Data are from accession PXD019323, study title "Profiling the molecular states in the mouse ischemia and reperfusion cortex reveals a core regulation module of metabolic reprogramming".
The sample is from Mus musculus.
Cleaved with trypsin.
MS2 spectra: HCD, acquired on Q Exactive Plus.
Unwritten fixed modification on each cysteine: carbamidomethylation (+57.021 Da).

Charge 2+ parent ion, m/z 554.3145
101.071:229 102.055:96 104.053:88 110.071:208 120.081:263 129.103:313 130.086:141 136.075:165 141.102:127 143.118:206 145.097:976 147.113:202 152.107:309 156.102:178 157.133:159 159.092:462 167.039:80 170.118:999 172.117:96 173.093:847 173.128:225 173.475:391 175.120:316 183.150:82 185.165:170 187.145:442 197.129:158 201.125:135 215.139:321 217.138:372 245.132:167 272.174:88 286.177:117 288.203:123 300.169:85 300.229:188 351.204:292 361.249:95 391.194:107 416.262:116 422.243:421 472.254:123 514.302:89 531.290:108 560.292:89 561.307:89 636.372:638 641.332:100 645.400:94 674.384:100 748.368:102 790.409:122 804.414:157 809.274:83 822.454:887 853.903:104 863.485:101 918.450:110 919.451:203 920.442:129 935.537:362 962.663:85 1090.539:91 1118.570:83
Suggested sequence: TALWK(hib)AGFK
Assignment confidence: 0.90
PTMs: hydroxyisobutyrylation on K5 | Chemical formula: C54H82N12O13 | Precursor mass error: +1.8 ppm | Matched intensity: 42% | Bonds covered: 6 of 8 | Protein match: Brefeldin A-inhibited guanine nucleotide-exchange protein 1 (Arfgef1, G3X9K3) | Position in protein: 1701-1709 | Neutral mass: 1106.614 Da | Order not fixed by the main ion series: T1-A2, G7-F8
Explained peaks: 120.081 immonium F | 129.103 y(1)-18 | 130.086 y(1)-17 | 145.097 a(2) | 147.113 y(1) | 159.092 immonium W | 173.093 b(2) | 286.177 b(3) | 351.204 y(3) | 422.243 y(4) | 472.254 b(4) | 514.302 internal LWK(hib) | 636.372 y(5) | 822.454 y(6) | 935.537 y(7)